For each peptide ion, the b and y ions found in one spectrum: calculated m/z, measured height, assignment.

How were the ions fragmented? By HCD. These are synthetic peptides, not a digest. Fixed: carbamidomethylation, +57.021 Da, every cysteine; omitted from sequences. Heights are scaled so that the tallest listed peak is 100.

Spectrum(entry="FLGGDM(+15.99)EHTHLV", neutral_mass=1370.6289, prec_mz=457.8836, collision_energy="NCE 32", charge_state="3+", ms2=[
    (118.086, 20, "y1"),
    (231.170, 74, "y2"),
    (261.160, 35, "b2"),
    (303.672, 5, "y5++"),
    (368.229, 34, "y3"),
    (469.277, 27, "y4"),
    (499.224, 16, "y8++"),
    (527.735, 22, "y9++"),
    (556.245, 100, "y10++"),
    (606.336, 34, "y5"),
    (612.788, 17, "y11++"),
    (735.378, 19, "y6"),
    (1111.484, 7, "y10")
])

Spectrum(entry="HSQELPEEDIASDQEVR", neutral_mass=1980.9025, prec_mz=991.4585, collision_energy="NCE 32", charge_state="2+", ms2=[
    (175.119, 8, "y1"),
    (225.098, 36, "b2"),
    (274.187, 11, "y2"),
    (353.157, 5, "b3"),
    (403.230, 3, "y3"),
    (482.199, 37, "b4"),
    (531.289, 29, "y4"),
    (595.283, 42, "b5"),
    (646.315, 3, "y5"),
    (694.320, 3, "y12++"),
    (733.348, 5, "y6"),
    (804.385, 9, "y7"),
    (917.469, 21, "y8"),
    (950.421, 2, "b8"),
    (1032.496, 8, "y9"),
    (1065.448, 5, "b9"),
    (1161.538, 7, "y10"),
    (1178.532, 3, "b10"),
    (1290.581, 4, "y11"),
    (1387.634, 100, "y12"),
    (1451.629, 3, "b13"),
    (1500.718, 14, "y13"),
    (1629.760, 7, "y14"),
    (1757.819, 5, "y15"),
    (1844.851, 5, "y16")
])

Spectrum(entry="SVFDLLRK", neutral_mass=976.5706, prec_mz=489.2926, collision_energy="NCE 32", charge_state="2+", ms2=[
    (147.113, 2, "y1"),
    (187.108, 29, "b2"),
    (265.195, 3, "y4++"),
    (303.214, 4, "y2"),
    (322.708, 2, "y5++"),
    (334.176, 1, "b3"),
    (396.242, 43, "y6++"),
    (416.240, 1, "b7++"),
    (416.298, 9, "y3"),
    (445.777, 5, "y7++"),
    (449.203, 2, "b4"),
    (529.382, 30, "y4"),
    (562.287, 1, "b5"),
    (644.409, 38, "y5"),
    (791.477, 100, "y6"),
    (831.472, 2, "b7"),
    (890.546, 1, "y7")
])

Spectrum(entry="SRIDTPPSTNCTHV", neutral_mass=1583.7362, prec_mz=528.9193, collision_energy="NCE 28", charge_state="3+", ms2=[
    (255.145, 8, "y2"),
    (287.153, 6, "b5++"),
    (335.680, 19, "b6++"),
    (356.193, 3, "y3"),
    (366.161, 2, "y6++"),
    (384.206, 5, "b7++"),
    (427.722, 2, "b8++"),
    (458.203, 4, "y8++"),
    (472.251, 16, "b4"),
    (478.246, 2, "b9++"),
    (506.729, 25, "y9++"),
    (516.224, 7, "y4"),
    (573.299, 100, "b5"),
    (615.283, 3, "b11++"),
    (630.266, 12, "y5"),
    (670.352, 2, "b6"),
    (731.314, 11, "y6"),
    (749.359, 3, "y13++"),
    (818.346, 15, "y7"),
    (854.437, 4, "b8"),
    (915.399, 25, "y8")
])

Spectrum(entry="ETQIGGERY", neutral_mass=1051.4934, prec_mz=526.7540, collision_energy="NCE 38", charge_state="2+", ms2=[
    (182.081, 2, "y1"),
    (231.098, 2, "b2"),
    (262.627, 1, "y4++"),
    (291.138, 1, "y5++"),
    (338.182, 7, "y2"),
    (359.156, 3, "b3"),
    (467.225, 3, "y3"),
    (524.246, 11, "y4"),
    (581.268, 100, "y5"),
    (694.352, 42, "y6"),
    (822.410, 15, "y7"),
    (923.458, 1, "y8")
])

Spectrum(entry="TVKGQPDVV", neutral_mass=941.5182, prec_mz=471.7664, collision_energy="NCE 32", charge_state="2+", ms2=[
    (118.086, 27, "y1"),
    (201.123, 19, "b2"),
    (217.155, 19, "y2"),
    (257.653, 1, "b5++"),
    (306.179, 5, "b6++"),
    (329.218, 3, "b3"),
    (332.182, 1, "y3"),
    (363.693, 34, "b7++"),
    (386.240, 3, "b4"),
    (429.234, 9, "y4"),
    (514.298, 68, "b5"),
    (611.351, 2, "b6"),
    (726.378, 100, "b7"),
    (742.409, 16, "y7"),
    (825.446, 14, "b8")
])

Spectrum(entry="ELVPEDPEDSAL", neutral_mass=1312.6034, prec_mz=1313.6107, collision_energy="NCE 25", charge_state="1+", ms2=[
    (342.202, 1, "b3"),
    (405.198, 1, "y4"),
    (631.293, 33, "y6"),
    (746.320, 7, "y7"),
    (780.377, 1, "b7"),
    (909.420, 1, "b8"),
    (972.416, 100, "y9"),
    (1024.447, 3, "b9"),
    (1071.484, 10, "y10"),
    (1111.479, 4, "b10"),
    (1182.516, 6, "b11")
])

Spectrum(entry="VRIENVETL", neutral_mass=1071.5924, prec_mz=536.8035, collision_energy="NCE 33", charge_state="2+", ms2=[
    (132.102, 29, "y1"),
    (233.150, 51, "y2"),
    (249.655, 1, "b4++"),
    (256.177, 3, "b2"),
    (306.677, 4, "b5++"),
    (356.211, 2, "b6++"),
    (362.192, 1, "y3"),
    (369.261, 1, "b3"),
    (471.256, 6, "b8++"),
    (487.269, 2, "y8++"),
    (498.303, 11, "b4"),
    (612.346, 56, "b5"),
    (711.415, 54, "b6"),
    (840.457, 100, "b7"),
    (941.505, 17, "b8")
])